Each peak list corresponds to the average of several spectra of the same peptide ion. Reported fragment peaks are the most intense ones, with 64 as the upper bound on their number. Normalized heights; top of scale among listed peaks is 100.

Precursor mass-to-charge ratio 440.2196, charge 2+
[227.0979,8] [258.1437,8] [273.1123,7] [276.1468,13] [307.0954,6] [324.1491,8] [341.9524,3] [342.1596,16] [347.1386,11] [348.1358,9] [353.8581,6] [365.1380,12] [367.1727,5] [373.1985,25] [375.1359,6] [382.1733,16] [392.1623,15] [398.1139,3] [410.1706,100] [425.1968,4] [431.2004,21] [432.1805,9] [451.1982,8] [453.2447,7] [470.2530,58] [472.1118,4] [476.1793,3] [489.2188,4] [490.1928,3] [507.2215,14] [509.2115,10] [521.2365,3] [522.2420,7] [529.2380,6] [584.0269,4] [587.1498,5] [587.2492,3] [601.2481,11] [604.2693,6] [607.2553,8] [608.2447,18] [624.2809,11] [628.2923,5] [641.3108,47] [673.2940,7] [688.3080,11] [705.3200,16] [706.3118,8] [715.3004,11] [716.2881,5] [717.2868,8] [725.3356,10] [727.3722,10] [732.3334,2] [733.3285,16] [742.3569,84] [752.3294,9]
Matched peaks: 276.1468 is y2 +EK | 373.1985 is y3 +P | 470.2530 is y4 +P | 641.3108 is y6 +GN | 742.3569 is y7 +T | 410.1706 is b4 | 507.2215 is b5 +P | 604.2693 is b6 +P | 733.3285 is b7 +E | 258.1437 is y2-H2O | 624.2809 is y6-NH3 | 725.3356 is y7-NH3 | 392.1623 is b4-H2O | 489.2188 is b5-H2O | 490.1928 is b5-NH3 | 587.2492 is b6-NH3 | 715.3004 is b7-H2O | 716.2881 is b7-NH3 | 382.1733 is a4 | 705.3200 is a7 | 431.2004 is prec-H2O(2+) | 227.0979 is internal-PE | 273.1123 is internal-TGN | 324.1491 is internal-PPE | 706.3118 is a7 iso1
Best match: HTGNPPEK
Reliability: almost certain, 99%
Formula: C37H58N12O13
Calculated monoisotopic mass: 878.4246 Da
Backbone bonds with an ion: 6 of 7

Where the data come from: The sample originates from Zea mays. Fragmented using CID.